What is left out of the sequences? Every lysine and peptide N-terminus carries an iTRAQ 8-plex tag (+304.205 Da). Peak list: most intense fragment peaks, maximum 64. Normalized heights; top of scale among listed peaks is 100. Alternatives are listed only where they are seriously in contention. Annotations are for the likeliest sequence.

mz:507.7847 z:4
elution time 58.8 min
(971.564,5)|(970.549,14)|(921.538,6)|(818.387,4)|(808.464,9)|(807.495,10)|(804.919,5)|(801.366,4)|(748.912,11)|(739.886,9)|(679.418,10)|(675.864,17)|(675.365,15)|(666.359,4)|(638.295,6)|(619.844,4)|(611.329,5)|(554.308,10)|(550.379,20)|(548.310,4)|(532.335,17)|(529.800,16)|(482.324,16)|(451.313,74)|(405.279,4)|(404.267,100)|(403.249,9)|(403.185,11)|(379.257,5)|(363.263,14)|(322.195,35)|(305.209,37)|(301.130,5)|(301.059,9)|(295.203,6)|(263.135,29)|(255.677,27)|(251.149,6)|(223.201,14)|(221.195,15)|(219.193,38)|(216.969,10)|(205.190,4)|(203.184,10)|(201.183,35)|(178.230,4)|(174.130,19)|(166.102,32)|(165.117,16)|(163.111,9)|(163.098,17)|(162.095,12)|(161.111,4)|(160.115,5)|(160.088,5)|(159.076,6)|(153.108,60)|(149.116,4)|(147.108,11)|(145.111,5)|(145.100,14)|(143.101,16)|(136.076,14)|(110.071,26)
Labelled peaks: imm(H) (110.071); imm(Y) (136.076); y1 (451.313); b6++ (529.800); b2 (532.335); y2 (550.379); y6++ (554.308); b7++ (611.329); b8-H2O++ (666.359); b8++ (675.365); b8++ 13C (675.864); b3 (679.418); b9++ (739.886); y9++ (748.912); y4 (807.495); b4 (808.464); b5 (921.538); y5 (970.549)
Match: VQFELHYQEVK [90%]
Modifications: only the fixed ones | Formula: C80[13C]14H146N22[15N]2O25 | Calculated mass: 2027.1301 Da | Mass error: -10.1 ppm | Matched intensity: 29% | Cleavages seen: 9 of 10 | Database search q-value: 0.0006 | Protein: Inter-alpha-trypsin inhibitor heavy chain 2 (ITIH2, A0AAA9RW75) | Measured neutral mass: 2027.110 Da | Order taken from the database: V1-Q2

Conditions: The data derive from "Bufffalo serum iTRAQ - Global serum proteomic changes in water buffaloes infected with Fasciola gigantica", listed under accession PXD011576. Sample origin: Bos taurus. Digested with trypsin. Acquisition details: instrument LTQ Orbitrap, fragmentation HCD.